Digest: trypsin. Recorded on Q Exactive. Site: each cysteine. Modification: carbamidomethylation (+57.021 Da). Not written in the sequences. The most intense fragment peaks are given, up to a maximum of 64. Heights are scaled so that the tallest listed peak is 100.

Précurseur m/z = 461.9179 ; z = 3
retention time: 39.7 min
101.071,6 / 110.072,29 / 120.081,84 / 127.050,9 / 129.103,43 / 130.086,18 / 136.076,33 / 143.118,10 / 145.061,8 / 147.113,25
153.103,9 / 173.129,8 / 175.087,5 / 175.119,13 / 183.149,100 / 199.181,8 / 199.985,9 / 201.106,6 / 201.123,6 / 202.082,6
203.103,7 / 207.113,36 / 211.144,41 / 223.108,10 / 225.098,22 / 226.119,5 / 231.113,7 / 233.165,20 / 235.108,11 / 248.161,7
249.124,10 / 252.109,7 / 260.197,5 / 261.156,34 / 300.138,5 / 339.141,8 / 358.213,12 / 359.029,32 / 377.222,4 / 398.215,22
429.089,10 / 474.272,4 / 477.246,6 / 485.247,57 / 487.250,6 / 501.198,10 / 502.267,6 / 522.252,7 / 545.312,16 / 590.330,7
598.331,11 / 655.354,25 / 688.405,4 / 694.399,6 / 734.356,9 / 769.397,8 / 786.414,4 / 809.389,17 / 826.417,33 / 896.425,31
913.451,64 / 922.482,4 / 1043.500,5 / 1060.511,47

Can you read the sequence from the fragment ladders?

In neutral form, the 3+ precursor at m/z 461.9179 has a mass of 1382.732 Da.

Start at 19.018 (water plus a proton) and follow the y series from the C-terminus:
y1 147.113: +128.095 = K
y2 261.156: +114.043 = N
y3 398.215: +137.059 = H
y4 485.247: +87.032 = S
y5 598.331: +113.084 = L/I
y6 655.354: +57.023 = G
y7 769.397: +114.043 = N
y8 826.417: +57.020 = G
y9 913.451: +87.034 = S
y10 1060.511: +147.060 = F
MH+ - last y ion: 323.23 = an unresolved gap

b ions: N-terminus first, starting mass one proton (1.007):
b2 211.144: +210.137 = a mass that would fit L/I + P
b ion 786.414: +575.270 = an unresolved gap

From b 211.144, y 1060.511 and the neutral mass: 113.09 = L/I

So far the sequence reads [210.137]LFSGNGLSHNK, with masses in place of the unread parts. Each L may be isoleucine.

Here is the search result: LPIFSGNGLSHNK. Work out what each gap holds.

LP accounts for the 210.137 gap (calc. 210.137).
Its calculated mass is 1382.731 Da, and the precursor gives 1382.732.

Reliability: 99%
Peak assignments:
110.07  Imm-H
120.08  Imm-F
127.05  SG-H2O internal
129.10  y1-H2O
130.09  y1-NH3
145.06  SG internal
147.11  y1
173.13  LS-CO internal
183.15  a2
201.12  LS internal
207.11  FS-CO internal
211.14  b2
225.10  SH internal
235.11  FS internal
252.11  HN internal
261.16  y2
339.14  SHN internal
358.21  PIF internal
398.22  y3
485.25  y4
502.27  PIFSG internal
522.25  y10-NH3 2+
598.33  y5
655.35  y6
769.40  y7
786.41  b8
809.39  y8-NH3
826.42  y8
896.43  y9-NH3
913.45  y9
1043.50  y10-NH3
1060.51  y10